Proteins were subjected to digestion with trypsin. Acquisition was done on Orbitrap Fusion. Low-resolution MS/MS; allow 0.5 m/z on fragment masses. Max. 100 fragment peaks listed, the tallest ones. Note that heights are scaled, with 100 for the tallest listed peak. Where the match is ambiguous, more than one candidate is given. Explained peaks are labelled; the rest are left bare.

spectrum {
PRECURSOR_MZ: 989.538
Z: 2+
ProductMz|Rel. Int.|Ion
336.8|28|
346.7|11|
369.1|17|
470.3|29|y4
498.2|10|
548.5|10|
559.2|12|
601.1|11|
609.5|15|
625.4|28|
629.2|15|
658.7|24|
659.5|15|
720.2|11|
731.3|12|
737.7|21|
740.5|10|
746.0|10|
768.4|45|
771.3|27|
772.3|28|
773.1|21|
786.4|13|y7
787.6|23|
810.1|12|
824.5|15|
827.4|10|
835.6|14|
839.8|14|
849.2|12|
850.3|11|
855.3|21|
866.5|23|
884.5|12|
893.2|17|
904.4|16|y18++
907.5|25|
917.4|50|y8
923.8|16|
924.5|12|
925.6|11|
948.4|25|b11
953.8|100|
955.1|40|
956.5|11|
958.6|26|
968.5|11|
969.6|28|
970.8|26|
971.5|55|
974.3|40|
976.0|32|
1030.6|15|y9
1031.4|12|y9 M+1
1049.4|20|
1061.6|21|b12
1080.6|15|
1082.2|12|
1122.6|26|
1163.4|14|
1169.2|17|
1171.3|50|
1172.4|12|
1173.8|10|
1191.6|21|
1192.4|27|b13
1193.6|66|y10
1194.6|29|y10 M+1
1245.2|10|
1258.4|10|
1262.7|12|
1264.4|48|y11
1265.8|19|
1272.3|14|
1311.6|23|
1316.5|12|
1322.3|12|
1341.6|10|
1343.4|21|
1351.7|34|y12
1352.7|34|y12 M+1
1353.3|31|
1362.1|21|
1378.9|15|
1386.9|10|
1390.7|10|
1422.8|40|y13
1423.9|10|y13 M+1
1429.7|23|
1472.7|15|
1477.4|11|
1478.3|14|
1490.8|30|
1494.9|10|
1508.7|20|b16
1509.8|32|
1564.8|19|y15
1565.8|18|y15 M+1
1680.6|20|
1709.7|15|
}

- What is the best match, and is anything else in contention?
  #1 LGSGVAAASAYLMQSTPLIK | 99%